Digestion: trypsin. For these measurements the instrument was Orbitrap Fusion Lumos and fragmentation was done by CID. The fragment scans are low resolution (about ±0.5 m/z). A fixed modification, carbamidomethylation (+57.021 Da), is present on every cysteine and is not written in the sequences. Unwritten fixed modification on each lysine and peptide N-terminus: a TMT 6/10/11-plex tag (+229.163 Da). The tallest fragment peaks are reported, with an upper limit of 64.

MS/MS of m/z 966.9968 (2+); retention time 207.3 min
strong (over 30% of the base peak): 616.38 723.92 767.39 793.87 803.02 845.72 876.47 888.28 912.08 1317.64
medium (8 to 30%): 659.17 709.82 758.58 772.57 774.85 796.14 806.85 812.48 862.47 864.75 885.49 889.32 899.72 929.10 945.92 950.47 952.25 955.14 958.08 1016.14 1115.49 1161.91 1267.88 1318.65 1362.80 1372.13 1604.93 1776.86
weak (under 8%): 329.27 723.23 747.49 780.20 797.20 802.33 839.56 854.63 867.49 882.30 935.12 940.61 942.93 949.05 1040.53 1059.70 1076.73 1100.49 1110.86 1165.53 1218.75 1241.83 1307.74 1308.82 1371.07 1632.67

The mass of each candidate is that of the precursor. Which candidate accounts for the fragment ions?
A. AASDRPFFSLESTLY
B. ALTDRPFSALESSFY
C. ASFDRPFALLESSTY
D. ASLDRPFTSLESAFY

The peptide is ASLDRPFTSLESAFY (D).

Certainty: 99%
Peak assignments:
y2: 329.27
b4 or y5: 616.38
b11^2+: 723.92
b12^2+: 767.39
b5: 772.57
b13^2+: 803.02
b14^2+: 876.47
prec-H2O^2+: 958.08
b8-NH3: 1100.49
y11: 1317.64
y11 isotope: 1318.65
b13: 1604.93
y14: 1632.67